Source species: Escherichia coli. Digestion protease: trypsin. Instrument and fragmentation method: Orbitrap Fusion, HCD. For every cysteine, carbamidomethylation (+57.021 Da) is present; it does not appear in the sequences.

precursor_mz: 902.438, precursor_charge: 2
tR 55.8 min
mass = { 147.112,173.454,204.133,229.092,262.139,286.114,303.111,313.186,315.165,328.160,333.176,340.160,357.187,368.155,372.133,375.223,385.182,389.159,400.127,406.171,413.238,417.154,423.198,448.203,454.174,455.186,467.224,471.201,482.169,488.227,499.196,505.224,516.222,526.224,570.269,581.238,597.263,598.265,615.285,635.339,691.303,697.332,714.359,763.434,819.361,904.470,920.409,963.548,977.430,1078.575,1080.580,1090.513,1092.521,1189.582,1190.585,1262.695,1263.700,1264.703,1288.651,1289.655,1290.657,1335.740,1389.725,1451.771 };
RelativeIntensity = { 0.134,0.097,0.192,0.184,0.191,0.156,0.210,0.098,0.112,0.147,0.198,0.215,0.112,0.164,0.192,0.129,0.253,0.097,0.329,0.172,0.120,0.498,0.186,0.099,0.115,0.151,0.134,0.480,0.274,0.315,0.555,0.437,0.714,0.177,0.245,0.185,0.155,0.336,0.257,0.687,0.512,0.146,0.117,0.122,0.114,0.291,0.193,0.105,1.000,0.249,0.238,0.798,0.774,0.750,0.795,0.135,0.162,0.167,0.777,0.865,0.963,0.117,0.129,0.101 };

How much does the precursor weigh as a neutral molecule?
1802.861 Da, the result of (m/z minus 1.00728) times 2.

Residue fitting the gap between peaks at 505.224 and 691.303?
The difference is 186.079, which corresponds to tryptophan (W), residue mass 186.079.

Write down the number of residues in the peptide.
17 residues.

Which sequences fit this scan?
  MGNNVVVLGTQWGDEGK	99%

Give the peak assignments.
y9 977.430
y12+2i 1290.657
y12+i 1289.655
y10 1090.513
y11+i 1190.585
y12 1288.651
y11 1189.582
b5 516.222
b5-NH3 499.196
y6 691.303
b4 417.154
y5 505.224
b6-NH3 598.265
b4-NH3 400.127
a5 488.227
b6 615.285
internal-GNNV 385.182
b3 303.111
y3 333.176
y8 920.409
y2 204.133
internal-NN 229.092
internal-GNN 286.114
internal-NNV 328.160
b7-NH3 697.332
y1 147.112
b7 714.359
y7 819.361
y3-H2O 315.165
y4 448.203
internal-NVV 313.186
a4 389.159

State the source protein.
Adenylosuccinate synthetase (purA, P0A7D6), residues 1 to 17.

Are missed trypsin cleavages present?
None were missed.

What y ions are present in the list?
y1, y2, y3, y4, y5, y6, y7, y8, y9, y10, y11 and y12.